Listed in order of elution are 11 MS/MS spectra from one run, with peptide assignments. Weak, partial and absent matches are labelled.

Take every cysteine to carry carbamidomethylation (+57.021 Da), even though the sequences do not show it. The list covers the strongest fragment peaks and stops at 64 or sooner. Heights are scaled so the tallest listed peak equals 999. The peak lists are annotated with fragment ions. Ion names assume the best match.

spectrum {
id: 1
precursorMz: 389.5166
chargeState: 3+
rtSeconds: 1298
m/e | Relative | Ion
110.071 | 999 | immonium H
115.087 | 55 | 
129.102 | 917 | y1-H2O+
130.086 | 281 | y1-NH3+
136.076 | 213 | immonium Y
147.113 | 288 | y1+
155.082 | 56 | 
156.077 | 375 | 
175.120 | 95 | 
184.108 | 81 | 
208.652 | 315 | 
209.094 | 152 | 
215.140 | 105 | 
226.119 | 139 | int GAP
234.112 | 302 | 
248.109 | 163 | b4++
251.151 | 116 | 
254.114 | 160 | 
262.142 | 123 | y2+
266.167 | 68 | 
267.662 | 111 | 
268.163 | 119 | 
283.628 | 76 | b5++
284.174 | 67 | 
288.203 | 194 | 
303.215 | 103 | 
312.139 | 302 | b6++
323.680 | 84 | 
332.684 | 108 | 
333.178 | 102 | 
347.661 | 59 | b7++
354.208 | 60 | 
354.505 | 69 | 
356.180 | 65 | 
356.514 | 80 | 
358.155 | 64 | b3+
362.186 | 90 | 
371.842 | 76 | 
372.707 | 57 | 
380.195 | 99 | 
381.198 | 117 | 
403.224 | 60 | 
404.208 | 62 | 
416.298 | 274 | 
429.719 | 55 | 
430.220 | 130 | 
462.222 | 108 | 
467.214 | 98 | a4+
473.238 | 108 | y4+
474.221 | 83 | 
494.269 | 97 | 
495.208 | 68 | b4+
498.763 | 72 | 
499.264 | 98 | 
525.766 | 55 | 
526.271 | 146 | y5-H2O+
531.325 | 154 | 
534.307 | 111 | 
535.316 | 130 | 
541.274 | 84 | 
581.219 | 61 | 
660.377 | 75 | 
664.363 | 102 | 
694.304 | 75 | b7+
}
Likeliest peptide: HYGHAGAPNDK
ID confidence: confident
PTMs: none
Formula: C50H71N17O16
Share of listed intensity explained: 44%
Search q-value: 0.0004

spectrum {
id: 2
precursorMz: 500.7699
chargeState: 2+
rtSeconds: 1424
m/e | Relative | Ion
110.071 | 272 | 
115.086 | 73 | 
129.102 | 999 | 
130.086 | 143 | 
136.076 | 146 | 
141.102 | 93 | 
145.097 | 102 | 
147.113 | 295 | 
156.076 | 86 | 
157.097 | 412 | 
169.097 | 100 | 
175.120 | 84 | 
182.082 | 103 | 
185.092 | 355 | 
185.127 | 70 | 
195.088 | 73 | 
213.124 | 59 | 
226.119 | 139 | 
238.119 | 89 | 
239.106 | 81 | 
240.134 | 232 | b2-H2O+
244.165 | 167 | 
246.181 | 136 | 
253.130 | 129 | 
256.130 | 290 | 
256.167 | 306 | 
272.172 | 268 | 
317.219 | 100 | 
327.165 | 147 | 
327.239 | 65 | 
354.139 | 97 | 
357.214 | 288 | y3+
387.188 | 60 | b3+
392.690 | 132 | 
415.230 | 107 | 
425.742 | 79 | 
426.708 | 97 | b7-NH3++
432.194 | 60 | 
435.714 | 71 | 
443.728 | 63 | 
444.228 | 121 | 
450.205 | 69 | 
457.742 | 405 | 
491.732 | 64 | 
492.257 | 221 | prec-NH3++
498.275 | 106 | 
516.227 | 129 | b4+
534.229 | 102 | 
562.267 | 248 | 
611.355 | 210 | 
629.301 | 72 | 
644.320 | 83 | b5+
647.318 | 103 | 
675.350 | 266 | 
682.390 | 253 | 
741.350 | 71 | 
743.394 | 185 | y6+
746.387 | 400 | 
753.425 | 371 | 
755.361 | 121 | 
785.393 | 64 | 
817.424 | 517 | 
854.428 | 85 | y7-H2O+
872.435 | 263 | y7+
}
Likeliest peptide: KEEEKPQL
ID confidence: leaning

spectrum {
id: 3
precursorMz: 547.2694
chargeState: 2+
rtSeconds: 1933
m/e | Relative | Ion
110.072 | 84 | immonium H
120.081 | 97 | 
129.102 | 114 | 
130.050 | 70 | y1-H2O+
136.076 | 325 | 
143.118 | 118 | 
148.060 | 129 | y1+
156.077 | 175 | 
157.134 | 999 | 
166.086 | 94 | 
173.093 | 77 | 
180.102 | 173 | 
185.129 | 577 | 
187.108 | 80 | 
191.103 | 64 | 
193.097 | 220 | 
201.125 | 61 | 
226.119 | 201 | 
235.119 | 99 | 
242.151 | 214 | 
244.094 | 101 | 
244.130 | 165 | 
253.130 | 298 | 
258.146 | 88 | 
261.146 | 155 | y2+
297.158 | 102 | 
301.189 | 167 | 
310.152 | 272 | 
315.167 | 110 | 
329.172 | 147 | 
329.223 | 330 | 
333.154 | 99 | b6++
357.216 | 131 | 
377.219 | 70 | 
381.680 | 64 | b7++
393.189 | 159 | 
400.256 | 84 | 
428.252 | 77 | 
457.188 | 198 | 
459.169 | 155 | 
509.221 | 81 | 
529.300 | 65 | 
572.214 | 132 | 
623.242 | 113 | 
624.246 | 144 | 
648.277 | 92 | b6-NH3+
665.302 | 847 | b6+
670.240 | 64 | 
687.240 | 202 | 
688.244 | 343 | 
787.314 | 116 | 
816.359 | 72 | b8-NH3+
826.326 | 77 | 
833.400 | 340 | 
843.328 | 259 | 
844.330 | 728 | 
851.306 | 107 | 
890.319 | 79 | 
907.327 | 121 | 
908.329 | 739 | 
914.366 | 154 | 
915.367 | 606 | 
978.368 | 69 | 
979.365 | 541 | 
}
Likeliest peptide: GHLENNPALE
ID confidence: leaning

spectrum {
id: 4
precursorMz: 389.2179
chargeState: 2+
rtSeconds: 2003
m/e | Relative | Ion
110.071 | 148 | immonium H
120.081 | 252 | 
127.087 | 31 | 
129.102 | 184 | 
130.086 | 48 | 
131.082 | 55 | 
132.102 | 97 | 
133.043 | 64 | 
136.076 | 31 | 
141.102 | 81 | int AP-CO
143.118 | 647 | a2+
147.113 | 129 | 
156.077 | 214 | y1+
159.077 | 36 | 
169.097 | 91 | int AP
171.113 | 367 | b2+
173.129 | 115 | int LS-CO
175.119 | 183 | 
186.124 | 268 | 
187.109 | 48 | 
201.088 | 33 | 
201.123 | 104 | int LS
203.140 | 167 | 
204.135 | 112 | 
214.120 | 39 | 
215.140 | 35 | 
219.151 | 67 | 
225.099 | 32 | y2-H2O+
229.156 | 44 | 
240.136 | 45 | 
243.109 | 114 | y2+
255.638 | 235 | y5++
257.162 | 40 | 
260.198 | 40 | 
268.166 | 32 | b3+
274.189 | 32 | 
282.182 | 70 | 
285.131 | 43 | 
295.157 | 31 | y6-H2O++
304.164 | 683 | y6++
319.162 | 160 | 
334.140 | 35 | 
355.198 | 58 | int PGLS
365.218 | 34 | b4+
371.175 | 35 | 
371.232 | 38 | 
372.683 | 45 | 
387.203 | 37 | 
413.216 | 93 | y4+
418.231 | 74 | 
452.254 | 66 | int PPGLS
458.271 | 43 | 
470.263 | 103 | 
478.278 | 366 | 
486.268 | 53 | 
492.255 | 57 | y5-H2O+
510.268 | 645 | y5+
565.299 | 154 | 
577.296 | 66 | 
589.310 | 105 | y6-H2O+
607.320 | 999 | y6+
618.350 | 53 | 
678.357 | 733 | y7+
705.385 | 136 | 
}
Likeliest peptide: VAPPGLSH
ID confidence: confident
PTMs: none
Formula: C35H56N10O10
Share of listed intensity explained: 61%
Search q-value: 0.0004

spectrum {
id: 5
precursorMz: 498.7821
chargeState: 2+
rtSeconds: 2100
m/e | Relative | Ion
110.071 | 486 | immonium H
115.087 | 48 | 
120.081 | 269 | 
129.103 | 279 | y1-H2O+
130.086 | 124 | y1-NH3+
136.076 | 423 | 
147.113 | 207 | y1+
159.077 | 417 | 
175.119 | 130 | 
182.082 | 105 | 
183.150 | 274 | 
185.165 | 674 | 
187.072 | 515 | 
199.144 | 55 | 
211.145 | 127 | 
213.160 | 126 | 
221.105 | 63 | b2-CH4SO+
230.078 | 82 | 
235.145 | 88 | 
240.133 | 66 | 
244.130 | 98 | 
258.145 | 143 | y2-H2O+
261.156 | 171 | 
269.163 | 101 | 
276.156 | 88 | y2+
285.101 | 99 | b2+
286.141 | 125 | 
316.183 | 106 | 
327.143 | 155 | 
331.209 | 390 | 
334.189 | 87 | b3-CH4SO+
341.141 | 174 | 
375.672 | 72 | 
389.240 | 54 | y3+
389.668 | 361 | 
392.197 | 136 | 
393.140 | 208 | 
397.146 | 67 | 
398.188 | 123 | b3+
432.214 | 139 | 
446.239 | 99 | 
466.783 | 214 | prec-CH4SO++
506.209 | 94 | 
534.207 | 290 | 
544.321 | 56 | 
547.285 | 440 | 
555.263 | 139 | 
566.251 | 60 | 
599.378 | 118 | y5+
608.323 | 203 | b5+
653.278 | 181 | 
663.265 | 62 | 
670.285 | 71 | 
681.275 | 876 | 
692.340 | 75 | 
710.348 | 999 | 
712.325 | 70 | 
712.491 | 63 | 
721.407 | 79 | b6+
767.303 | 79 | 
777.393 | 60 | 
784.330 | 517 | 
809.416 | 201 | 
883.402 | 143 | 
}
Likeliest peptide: HM(+15.99)IPIIEK
ID confidence: leaning

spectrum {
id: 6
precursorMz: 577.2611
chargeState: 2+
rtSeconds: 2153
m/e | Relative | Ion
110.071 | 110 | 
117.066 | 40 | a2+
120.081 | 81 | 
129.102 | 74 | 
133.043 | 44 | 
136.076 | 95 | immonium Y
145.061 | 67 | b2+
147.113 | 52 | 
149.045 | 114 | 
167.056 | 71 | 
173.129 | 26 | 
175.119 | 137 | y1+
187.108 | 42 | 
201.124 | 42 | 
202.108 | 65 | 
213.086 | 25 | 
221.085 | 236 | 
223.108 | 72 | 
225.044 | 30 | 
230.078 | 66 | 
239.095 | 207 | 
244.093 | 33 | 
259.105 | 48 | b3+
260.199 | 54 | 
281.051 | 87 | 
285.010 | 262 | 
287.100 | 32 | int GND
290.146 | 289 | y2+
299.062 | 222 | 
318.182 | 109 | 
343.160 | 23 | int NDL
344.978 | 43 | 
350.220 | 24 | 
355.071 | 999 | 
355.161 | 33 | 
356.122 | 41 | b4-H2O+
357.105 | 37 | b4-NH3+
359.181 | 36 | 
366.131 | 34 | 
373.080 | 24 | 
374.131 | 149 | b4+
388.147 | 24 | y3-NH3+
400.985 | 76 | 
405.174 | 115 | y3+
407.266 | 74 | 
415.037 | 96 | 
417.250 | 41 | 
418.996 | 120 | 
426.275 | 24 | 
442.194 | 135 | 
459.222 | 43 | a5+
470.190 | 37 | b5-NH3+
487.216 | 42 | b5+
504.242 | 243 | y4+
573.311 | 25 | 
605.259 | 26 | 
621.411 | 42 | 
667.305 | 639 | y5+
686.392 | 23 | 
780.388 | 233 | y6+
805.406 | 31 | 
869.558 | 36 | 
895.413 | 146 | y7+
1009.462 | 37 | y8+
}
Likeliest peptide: SGNDLYVDDR
ID confidence: confident
PTMs: none
Formula: C47H72N14O20
Share of listed intensity explained: 38%
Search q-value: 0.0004

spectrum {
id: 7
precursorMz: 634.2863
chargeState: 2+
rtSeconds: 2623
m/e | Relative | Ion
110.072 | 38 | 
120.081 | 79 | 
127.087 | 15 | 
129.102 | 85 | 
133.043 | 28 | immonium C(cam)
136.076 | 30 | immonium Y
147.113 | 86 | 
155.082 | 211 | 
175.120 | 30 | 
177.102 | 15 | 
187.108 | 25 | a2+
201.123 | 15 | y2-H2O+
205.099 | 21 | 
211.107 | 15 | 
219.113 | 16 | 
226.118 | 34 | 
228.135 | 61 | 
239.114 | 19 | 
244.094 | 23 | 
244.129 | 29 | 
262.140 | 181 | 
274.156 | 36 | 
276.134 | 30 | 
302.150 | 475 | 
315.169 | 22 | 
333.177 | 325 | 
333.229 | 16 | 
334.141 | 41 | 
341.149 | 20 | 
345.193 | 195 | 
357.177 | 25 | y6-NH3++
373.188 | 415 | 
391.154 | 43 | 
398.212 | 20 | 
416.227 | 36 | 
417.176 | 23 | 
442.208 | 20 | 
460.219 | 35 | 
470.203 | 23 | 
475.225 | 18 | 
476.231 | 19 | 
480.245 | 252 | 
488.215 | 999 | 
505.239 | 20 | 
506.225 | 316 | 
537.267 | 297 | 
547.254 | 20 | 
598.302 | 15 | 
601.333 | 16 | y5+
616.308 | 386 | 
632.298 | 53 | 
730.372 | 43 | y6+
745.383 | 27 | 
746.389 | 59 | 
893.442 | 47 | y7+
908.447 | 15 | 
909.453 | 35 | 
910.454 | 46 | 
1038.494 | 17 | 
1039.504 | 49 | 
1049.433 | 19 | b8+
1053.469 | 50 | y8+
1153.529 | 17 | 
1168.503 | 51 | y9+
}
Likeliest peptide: VDCYERPELS
ID confidence: fairly confident
PTMs: only the fixed ones
Formula: C53H82N14O20S
Share of listed intensity explained: 6%
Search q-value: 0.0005

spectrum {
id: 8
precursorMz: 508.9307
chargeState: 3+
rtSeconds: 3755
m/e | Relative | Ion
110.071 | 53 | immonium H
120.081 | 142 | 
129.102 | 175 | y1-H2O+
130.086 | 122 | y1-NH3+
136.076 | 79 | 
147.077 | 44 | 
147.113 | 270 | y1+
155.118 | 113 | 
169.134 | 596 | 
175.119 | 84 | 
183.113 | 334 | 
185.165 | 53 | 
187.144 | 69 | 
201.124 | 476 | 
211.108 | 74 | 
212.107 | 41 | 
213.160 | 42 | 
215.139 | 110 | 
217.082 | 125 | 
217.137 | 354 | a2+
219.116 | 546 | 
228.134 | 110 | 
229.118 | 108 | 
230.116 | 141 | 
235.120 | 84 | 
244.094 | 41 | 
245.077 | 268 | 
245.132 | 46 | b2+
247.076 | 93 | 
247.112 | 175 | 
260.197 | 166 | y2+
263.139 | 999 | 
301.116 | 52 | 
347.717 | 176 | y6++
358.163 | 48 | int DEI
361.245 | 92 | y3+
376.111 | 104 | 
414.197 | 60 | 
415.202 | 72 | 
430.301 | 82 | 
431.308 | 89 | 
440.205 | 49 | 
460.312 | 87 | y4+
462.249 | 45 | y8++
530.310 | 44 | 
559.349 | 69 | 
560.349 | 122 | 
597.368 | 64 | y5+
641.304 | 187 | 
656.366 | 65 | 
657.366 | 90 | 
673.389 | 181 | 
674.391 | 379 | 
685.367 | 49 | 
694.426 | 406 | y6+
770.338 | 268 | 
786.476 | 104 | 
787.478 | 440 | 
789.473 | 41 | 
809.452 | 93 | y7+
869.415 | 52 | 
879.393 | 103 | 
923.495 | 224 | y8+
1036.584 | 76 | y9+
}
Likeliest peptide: LMDEINDPHVTIK
ID confidence: confident
PTMs: none
Formula: C66H109N17O22S
Share of listed intensity explained: 25%
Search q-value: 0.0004

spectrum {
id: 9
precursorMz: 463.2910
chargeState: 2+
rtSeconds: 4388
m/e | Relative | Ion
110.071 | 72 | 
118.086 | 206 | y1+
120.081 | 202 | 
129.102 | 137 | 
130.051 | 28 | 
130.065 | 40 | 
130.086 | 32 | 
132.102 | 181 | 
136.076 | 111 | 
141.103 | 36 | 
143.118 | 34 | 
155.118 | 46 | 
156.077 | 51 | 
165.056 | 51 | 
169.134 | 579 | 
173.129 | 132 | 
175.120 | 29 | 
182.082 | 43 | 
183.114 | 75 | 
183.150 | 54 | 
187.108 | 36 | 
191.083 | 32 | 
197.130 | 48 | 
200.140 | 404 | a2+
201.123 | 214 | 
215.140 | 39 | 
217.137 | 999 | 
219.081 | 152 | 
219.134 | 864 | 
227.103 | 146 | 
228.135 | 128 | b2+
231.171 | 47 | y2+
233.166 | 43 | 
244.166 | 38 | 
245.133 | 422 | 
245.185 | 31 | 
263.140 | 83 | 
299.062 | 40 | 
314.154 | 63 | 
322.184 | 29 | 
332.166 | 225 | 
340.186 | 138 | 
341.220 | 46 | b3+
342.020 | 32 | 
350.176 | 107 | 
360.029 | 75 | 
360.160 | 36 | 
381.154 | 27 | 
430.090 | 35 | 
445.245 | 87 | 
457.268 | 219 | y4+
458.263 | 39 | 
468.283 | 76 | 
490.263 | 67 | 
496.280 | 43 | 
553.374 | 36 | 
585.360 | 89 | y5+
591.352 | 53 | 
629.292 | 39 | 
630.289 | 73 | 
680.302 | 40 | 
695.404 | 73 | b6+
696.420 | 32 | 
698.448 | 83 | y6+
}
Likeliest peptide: NLLKPEIV
ID confidence: leaning

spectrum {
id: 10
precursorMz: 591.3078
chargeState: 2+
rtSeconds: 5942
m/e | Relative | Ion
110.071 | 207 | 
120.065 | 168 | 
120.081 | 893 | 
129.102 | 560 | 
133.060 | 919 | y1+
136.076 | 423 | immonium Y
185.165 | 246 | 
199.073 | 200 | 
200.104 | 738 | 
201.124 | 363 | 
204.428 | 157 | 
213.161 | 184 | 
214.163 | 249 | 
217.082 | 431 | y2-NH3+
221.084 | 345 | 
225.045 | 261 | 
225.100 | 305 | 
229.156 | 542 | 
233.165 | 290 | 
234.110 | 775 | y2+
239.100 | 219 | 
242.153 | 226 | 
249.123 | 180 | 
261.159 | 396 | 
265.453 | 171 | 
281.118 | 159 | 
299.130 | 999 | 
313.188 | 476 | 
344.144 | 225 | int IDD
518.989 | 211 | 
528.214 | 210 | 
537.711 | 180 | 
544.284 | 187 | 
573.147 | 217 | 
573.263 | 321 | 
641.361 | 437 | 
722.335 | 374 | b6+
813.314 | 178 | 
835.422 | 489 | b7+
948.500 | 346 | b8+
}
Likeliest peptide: KYSIDDLLTN
ID confidence: fairly confident
PTMs: none
Formula: C52H84N12O19
Share of listed intensity explained: 28%
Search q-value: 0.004

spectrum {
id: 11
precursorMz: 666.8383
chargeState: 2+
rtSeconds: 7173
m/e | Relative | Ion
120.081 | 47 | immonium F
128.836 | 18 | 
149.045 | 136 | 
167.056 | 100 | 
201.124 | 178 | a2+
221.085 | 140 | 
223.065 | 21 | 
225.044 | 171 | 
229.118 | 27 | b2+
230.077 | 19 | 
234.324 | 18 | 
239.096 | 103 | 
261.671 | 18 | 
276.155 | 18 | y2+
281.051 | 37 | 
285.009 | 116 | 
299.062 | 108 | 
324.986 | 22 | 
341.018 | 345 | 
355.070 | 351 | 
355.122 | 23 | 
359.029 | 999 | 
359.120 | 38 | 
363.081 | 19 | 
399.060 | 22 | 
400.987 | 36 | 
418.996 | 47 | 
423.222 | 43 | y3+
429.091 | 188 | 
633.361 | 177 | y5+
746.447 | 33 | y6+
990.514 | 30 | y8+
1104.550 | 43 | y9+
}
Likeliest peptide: DINDEIPIFEK
ID confidence: fairly confident
PTMs: none
Formula: C60H93N13O21
Share of listed intensity explained: 16%
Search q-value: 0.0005

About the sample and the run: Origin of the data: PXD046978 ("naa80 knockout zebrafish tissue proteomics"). Sample species: Danio rerio. Zebrafish carrying CRISPR knockout alleles of naa80, the actin N-terminal acetyltransferase, were used to test whether Naa80 acetylates actins in vivo. Skeletal muscle, heart and gut from wild-type, heterozygous and homozygous (two allele) adult fish were analysed by shotgun proteomics to read actin N-terminal acetylation status. Recorded for this sample: material: gut; genotype: wild type. Digestion enzyme: trypsin. The fragmentation method was HCD, and the measurements were made on Orbitrap Exploris 480.